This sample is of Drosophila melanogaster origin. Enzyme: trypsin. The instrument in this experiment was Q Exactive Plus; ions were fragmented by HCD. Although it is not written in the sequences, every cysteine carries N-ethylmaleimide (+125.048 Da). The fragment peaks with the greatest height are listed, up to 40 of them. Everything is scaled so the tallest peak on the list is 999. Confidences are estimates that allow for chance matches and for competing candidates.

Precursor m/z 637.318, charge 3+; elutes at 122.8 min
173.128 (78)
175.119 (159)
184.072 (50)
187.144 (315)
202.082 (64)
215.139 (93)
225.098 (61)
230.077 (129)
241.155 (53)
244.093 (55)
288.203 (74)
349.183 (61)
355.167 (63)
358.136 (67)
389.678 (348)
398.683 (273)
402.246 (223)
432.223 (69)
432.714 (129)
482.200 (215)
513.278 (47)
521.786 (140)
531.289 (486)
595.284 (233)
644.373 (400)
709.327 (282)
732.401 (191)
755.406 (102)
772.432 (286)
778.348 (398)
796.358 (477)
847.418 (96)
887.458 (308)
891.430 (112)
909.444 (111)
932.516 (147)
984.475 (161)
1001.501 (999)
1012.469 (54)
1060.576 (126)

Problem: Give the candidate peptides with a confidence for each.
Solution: HSQELNSINDQLENLR [99%]

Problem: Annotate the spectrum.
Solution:
y1	175.119
internal-NS-H2O	184.072
internal-NS	202.082
b2	225.098
internal-ND	230.077
internal-DQ	244.093
y2	288.203
b6^2+	355.167
internal-NDQ	358.136
b7-H2O^2+	389.678
b7^2+	398.683
y3	402.246
b4	482.200
y4-H2O	513.278
y4	531.289
b5	595.284
y5	644.373
b6	709.327
y6-NH3	755.406
y6	772.432
b7-H2O	778.348
b7	796.358
y7	887.458
b8-H2O	891.430
b8	909.444
y8-NH3	984.475
y8	1001.501

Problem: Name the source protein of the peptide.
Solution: Myosin heavy chain, non-muscle (zip, Q99323), residues 1285 to 1300; the same sequence is also encoded elsewhere (other genes: 1).